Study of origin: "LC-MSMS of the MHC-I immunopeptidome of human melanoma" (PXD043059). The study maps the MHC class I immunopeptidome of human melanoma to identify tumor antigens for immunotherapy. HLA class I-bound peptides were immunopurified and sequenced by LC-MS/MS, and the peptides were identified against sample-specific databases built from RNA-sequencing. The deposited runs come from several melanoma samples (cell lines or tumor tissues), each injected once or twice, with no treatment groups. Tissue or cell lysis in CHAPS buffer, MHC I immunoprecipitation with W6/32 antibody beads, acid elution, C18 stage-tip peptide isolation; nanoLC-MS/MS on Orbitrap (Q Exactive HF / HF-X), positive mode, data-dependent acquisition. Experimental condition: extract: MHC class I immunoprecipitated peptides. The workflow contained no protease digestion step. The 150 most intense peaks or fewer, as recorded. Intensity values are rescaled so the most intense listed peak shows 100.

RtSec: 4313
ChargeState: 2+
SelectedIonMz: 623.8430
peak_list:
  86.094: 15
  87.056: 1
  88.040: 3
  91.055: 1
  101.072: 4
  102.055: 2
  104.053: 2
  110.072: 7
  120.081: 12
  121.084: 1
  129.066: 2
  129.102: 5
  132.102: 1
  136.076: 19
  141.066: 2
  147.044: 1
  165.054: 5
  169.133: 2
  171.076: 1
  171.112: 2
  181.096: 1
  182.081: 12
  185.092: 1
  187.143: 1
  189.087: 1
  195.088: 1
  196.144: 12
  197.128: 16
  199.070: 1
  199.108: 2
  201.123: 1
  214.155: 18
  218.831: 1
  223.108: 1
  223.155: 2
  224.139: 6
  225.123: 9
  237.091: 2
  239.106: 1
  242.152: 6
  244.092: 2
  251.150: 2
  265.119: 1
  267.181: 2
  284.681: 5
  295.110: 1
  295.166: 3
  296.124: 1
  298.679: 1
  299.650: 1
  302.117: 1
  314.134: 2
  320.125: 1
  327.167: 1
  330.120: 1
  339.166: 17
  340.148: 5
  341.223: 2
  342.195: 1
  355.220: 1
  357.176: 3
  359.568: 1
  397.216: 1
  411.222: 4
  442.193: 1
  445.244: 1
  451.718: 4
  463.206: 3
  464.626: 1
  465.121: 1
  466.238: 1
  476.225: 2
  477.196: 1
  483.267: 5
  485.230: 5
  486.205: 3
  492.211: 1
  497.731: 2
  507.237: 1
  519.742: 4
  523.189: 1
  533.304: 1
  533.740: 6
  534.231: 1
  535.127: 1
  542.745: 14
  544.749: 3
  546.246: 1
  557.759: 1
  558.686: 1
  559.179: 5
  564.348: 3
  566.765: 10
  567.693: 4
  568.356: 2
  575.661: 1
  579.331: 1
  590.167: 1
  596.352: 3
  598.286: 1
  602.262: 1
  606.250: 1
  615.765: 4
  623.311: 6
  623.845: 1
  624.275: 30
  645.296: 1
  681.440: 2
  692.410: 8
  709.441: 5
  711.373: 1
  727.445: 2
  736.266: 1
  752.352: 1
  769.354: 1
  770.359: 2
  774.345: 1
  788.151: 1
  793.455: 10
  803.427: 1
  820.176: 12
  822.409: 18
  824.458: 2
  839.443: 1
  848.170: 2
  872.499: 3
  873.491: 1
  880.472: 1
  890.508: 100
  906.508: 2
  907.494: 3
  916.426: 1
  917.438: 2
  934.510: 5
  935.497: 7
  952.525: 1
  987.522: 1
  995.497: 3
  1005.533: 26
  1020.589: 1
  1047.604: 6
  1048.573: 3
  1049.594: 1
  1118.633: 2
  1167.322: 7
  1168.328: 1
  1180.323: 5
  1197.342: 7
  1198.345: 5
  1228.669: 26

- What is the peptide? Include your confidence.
  QLDPTQRILY
ID confidence: almost certain, 99%
Could also be: none

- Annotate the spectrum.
  182.081	y1 +Y
295.166	y2 +L
564.348	y4 +RI
692.410	y5 +Q
793.455	y6 +T
890.508	y7 +P
1005.533	y8 +D
1118.633	y9 +L
242.152	b2 +QL
357.176	b3 +D
839.443	b7
952.525	b8 +I
533.304	b9²⁺ +L
872.499	y7-H2O
873.491	y7-NH3
987.522	y8-H2O
224.139	b2-H2O
225.123	b2-NH3
339.166	b3-H2O
340.148	b3-NH3
822.409	b7-NH3
411.222	b7-H2O²⁺
934.510	b8-H2O
935.497	b8-NH3
1047.604	b9-H2O
1048.573	b9-NH3
101.072	a1
214.155	a2
623.845	precursor²⁺
171.112	int(PT-CO)
181.096	int(PT-H2O)
199.108	int(PT)
296.124	int(DPT-H2O)
314.134	int(DPT)
327.167	int(PTQ)
442.193	int(DPTQ)
483.267	int(PTQR)
596.352	int(PTQRI)
86.094	imm. L/I
88.040	imm. D
136.076	imm. Y

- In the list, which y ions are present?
  y1, y2, y4, y5, y6, y7, y8 and y9.

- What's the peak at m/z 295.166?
  m/z 295.166 corresponds to y2, i.e. the last 2 residues (LY), charge 1+.